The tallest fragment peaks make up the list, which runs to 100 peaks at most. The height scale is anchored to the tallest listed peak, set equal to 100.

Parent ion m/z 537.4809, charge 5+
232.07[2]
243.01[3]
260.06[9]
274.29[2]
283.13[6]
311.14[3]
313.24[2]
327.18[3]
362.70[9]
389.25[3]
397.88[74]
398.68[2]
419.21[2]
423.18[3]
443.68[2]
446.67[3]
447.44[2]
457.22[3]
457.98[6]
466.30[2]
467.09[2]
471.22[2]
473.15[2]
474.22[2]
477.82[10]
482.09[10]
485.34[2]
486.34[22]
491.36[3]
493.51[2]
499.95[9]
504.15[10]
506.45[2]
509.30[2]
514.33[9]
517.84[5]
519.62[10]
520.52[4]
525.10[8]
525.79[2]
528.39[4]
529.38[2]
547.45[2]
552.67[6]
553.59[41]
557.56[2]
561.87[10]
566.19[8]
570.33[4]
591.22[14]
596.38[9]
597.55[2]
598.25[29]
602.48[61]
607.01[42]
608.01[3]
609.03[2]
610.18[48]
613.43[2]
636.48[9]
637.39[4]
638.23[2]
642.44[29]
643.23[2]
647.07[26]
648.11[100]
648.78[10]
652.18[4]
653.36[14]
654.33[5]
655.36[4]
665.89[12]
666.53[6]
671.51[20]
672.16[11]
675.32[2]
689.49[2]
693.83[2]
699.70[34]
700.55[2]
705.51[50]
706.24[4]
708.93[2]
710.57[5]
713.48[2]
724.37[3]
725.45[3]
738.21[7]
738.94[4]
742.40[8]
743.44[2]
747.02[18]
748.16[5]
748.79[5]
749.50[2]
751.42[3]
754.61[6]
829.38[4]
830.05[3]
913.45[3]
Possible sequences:
- VC(cam)YFTANGITHIDYK(+8)DTELLK(+8)R(+10) [99%]
Chemical formula: C101[13C]18H185N23[15N]8O36S
Precursor error: -0.2 ppm
Intensity explained: 37%
Cleavages seen: 11 of 21
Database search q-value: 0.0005
From protein: Small ribosomal subunit protein bS18 (rpsR, A6QE49)
Taxon: Staphylococcus aureus
Ions assigned: 260.06 (b2); 423.18 (b3); 547.45 (y4); 553.59 (y13^3); 570.33 (b4); 591.22 (y14^3); 596.38 (y9^2); 598.25 (b15^3); 610.18 (y15^3); 636.48 (b16^3); 648.11 (y16^3); 653.36 (b5-H2O); 654.33 (b5-H2O+i); 705.51 (y18^3); 742.40 (b6); 743.44 (b6+i); 747.02 (b13^2); 913.45 (b8)

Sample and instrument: Sampled organism(s): Staphylococcus aureus subsp. aureus str. Newman. Digestion protease: trypsin. Note that fragmentation was by CID. Fragments were measured at unit resolution, so match them within 0.5 m/z.